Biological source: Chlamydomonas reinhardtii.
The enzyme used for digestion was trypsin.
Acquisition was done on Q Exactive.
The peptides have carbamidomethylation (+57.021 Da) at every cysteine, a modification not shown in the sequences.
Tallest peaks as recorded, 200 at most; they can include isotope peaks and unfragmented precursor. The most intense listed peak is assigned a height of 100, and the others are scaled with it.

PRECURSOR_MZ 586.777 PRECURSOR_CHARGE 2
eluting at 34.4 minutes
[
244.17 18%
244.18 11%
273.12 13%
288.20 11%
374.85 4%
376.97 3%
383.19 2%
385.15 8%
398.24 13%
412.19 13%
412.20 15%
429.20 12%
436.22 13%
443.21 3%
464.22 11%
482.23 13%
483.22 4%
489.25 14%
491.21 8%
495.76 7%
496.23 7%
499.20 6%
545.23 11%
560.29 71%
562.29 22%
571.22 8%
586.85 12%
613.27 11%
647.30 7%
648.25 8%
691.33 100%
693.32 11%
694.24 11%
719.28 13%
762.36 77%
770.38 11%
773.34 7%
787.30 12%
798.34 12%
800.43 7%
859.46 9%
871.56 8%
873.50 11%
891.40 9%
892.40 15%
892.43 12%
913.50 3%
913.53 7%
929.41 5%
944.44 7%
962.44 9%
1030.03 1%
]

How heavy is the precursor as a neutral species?
From (m/z − 1.00728) × 2 we get 1171.539 Da.

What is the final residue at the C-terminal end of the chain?
It is lysine (K).

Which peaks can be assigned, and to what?
244.17 (y2 +PK) | 489.25 (y4 +NM) | 560.29 (y5 +A) | 691.33 (y6 +M) | 762.36 (y7 +A) | 891.40 (y8 +E) | 962.44 (y9 +A) | 482.23 (b5) | 613.27 (b6 +M) | 798.34 (b8 +AN) | 944.44 (y9-H2O) | 464.22 (b5-H2O)

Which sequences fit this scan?
1. (-17.03)-QVAEAMANMPK 0.99

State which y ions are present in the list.
y2, y4, y5, y6, y7, y8 and y9.